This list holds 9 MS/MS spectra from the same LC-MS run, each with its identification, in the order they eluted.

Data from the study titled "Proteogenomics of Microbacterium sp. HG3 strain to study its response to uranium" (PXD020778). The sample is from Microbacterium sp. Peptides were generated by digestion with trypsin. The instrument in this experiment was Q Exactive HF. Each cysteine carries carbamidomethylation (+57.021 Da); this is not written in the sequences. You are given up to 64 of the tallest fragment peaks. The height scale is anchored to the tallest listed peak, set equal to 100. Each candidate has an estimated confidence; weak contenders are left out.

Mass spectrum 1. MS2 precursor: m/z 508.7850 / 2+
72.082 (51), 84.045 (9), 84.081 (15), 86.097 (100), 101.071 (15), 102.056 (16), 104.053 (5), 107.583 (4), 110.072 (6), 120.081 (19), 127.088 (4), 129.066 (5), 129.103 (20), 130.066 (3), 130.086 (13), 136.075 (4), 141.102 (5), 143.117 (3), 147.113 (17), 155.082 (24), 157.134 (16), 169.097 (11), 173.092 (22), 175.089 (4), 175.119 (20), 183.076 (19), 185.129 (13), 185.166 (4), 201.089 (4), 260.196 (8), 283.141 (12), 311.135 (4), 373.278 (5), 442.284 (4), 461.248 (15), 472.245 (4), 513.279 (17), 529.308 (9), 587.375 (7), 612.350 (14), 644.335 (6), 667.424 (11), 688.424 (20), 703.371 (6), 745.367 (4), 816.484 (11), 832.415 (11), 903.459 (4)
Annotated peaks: 147.113 = y(1) +K | 260.196 = y(2) +L | 373.278 = y(3) +L | 587.375 = y(5) +DV | 688.424 = y(6) +T | 816.484 = y(8) +GA | 201.089 = b(2) +EA | 129.103 = y(1)-H2O | 130.086 = y(1)-NH3 | 183.076 = b(2)-H2O | 311.135 = b(4)-H2O | 102.056 = a(1) | 173.092 = a(2) | 101.071 = internal AG-CO | 129.066 = internal AG | 72.082 = imm(V) | 84.045 = imm(E-H2O) | 84.081 = imm(K-NH3) | 86.097 = imm(L/I)
Leading candidate: EAGATDVLLK
Confidence: 0.99
Modifications: none
Elemental formula: C44H77N11O16
Further peaks fit a co-eluting peptide: RIAGDVPAVDSPIGR (3+, m/z 508.28): 175.119 = y(1) | 513.279 = b(5) | 529.308 = y(5) | 612.350 = b(6) | 644.335 = y(6)

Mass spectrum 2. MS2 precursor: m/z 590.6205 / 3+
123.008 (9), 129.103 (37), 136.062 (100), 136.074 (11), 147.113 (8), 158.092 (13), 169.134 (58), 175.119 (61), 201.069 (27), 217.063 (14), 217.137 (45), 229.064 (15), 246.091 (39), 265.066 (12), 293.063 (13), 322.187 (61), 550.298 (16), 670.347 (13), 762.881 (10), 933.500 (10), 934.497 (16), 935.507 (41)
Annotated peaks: 175.119 = y(1) +R | 322.187 = y(2) +F | 550.298 = y(4) +VE | 762.881 = y(13)++ | 246.091 = b(2) +MN | 158.092 = y(1)-NH3 | 229.064 = b(2)-NH3
Leading candidate: MNATTERDTSIVEFR
Confidence: 0.90
Modifications: none
Elemental formula: C73H120N22O27S

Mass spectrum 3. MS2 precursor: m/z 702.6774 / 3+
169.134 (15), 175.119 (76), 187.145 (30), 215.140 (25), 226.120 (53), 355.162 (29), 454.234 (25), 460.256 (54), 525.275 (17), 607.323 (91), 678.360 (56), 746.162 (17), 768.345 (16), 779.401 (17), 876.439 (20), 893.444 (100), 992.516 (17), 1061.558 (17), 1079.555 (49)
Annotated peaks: 175.119 = y(1) +R | 460.256 = y(4) +GVE | 607.323 = y(5) +F | 678.360 = y(6) +A | 779.401 = y(7) +T | 893.444 = y(8) +N | 992.516 = y(9) +V | 1079.555 = y(10) +S | 1061.558 = y(10)-H2O | 226.120 = internal PQ | 355.162 = internal PQE | 454.234 = internal PQEV
Leading candidate: GTPQEVANETSVNTAFGVER
Confidence: 0.90
Modifications: none
Elemental formula: C88H140N26O34

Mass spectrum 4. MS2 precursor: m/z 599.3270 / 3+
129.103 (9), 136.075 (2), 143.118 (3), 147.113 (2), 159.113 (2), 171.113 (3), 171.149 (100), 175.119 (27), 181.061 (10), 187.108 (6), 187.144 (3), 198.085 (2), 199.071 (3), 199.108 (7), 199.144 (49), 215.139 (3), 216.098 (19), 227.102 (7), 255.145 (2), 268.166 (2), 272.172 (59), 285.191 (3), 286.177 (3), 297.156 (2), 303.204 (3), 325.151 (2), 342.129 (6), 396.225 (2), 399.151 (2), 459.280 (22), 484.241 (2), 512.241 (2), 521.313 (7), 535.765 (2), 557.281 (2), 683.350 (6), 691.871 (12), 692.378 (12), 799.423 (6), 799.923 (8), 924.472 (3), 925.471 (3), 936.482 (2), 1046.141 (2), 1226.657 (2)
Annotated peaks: 175.119 = y(1) +R | 459.280 = y(4) +AGR | 521.313 = y(10)++ | 691.871 = y(13)++ +PED | 799.423 = y(15)++ +SQ | 199.144 = b(2) +VV | 286.177 = b(3) +S | 925.471 = b(9) | 557.281 = y(5)-NH3 | 268.166 = b(3)-H2O | 396.225 = b(4)-H2O | 171.149 = a(2) | 143.118 = internal GL-CO | 159.113 = internal VS-CO | 171.113 = internal GL | 187.108 = internal VS | 199.108 = internal PE-CO | 216.098 = internal SQ | 227.102 = internal PE | 342.129 = internal PED | 399.151 = internal PEDG | 692.378 = y(13)++ 13C | 799.923 = y(15)++ 13C
Leading candidate: VVSQPEDGLALLDAGRR
Confidence: 0.90
Modifications: none
Elemental formula: C76H130N24O26

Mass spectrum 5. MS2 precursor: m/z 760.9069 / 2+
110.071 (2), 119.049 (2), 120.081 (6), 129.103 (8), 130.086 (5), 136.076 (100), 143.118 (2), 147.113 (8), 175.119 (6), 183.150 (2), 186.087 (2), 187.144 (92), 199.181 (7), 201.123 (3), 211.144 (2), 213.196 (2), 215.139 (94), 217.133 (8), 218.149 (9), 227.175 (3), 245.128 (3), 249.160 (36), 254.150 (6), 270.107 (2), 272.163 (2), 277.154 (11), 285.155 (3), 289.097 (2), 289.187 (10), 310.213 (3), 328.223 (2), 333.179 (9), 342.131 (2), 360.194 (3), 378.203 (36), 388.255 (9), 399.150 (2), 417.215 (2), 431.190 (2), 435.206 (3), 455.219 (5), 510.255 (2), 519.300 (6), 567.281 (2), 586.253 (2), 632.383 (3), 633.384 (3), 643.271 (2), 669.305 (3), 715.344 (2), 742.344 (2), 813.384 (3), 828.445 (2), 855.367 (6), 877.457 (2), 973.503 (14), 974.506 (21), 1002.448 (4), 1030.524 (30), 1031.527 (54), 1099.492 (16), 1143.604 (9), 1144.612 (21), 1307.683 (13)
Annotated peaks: 147.113 = y(1) +K | 218.149 = y(2) +A | 289.187 = y(3) +A | 388.255 = y(4) +V | 519.300 = y(5) +M | 632.383 = y(6) +L | 973.503 = y(9) +PDE | 1030.524 = y(10) +G | 1143.604 = y(11) +L | 215.139 = b(2) +TL | 378.203 = b(3) +Y | 129.103 = y(1)-H2O | 130.086 = y(1)-NH3 | 201.123 = y(2)-NH3 | 272.163 = y(3)-NH3 | 360.194 = b(3)-H2O | 187.144 = a(2) | 249.160 = internal LY-CO | 270.107 = internal GPD | 277.154 = internal LY | 342.131 = internal PDE | 399.150 = internal GPDE | 586.253 = internal PDELM | 136.076 = imm(Y)
Leading candidate: TLYLGPDELMVAAK
Confidence: 0.99
Modifications: none
Elemental formula: C69H113N15O21S

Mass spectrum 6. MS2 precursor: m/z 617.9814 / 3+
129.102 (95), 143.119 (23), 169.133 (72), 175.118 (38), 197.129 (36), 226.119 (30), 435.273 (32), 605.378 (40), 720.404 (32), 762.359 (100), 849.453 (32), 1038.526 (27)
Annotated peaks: 175.118 = y(1) +R | 435.273 = y(3) +LF | 605.378 = y(5) +GI | 720.404 = y(6) +D | 849.453 = y(7) +E | 762.359 = b(7)
Leading candidate: KAGGWFDIQEDGILFR
Confidence: 0.90
Modifications: none
Elemental formula: C86H126N22O24

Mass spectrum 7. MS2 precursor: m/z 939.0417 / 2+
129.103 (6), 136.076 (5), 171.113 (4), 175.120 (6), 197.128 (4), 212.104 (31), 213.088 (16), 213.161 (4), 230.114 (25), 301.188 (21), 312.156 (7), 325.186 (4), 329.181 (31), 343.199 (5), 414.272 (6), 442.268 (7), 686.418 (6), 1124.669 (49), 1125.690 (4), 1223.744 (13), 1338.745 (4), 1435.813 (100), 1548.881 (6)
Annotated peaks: 175.120 = y(1) +R | 686.418 = y(6) | 1124.669 = y(10) | 1223.744 = y(11) +V | 1338.745 = y(12) +D | 1435.813 = y(13) +P | 1548.881 = y(14) +L | 230.114 = b(3) +ASA | 329.181 = b(4) +V | 442.268 = b(5) +L | 212.104 = b(3)-H2O | 301.188 = a(4) | 414.272 = a(5) | 171.113 = internal AV | 197.128 = internal VP | 213.088 = internal PD | 213.161 = internal VL | 312.156 = internal PDV
Leading candidate: ASAVLPDVPVLEALEVVR
Confidence: 0.85
Other candidates: other, probability 0.15
Modifications: none
Elemental formula: C85H145N21O26

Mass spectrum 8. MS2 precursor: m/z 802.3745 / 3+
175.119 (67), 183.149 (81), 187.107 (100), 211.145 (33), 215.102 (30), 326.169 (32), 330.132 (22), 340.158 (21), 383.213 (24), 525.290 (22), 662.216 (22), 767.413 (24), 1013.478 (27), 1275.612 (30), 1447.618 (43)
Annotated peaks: 175.119 = y(1) +R | 383.213 = y(3) +HA | 525.290 = y(5) +AA | 767.413 = y(7) +LE | 1013.478 = y(9) +DM | 1447.618 = y(13) | 215.102 = b(2) +DV | 330.132 = b(3) +D | 187.107 = a(2) | 183.149 = internal PL-CO | 211.145 = internal PL | 326.169 = internal DPL
Leading candidate: DVDPLFGTLGDFDDMLEAAHAR
Confidence: 0.90
Modifications: none
Elemental formula: C105H157N27O36S

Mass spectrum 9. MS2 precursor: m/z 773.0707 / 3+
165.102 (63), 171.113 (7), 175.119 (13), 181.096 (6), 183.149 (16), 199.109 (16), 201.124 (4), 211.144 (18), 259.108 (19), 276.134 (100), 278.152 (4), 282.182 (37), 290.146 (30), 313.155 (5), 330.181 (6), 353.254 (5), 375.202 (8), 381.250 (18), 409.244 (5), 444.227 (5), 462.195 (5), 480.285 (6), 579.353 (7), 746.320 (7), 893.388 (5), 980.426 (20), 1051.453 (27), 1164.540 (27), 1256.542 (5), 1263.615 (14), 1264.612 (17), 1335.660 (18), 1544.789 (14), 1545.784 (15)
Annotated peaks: 175.119 = y(1) +R | 290.146 = y(2) +D | 462.195 = y(4) +GD | 746.320 = y(6) +FH | 893.388 = y(7) +F | 980.426 = y(8) +S | 1051.453 = y(9) +A | 1164.540 = y(10) +I | 1263.615 = y(11) +V | 1544.789 = y(14) +PLA | 276.134 = b(2) +FQ | 375.202 = b(3) +V | 259.108 = b(2)-NH3 | 444.227 = b(4)-H2O | 171.113 = internal AV | 181.096 = internal PT-H2O | 183.149 = internal LP-CO | 199.109 = internal PT | 201.124 = internal SL | 211.144 = internal LP | 282.182 = internal PLA | 381.250 = internal PLAV | 409.244 = internal LPTP | 480.285 = internal PTPLA | 579.353 = internal PTPLAV | 1264.612 = y(11) 13C | 1545.784 = y(14) 13C
Leading candidate: FQVSLPTPLAVIASFFHGDDR
Confidence: 0.99
Modifications: none
Elemental formula: C108H161N27O30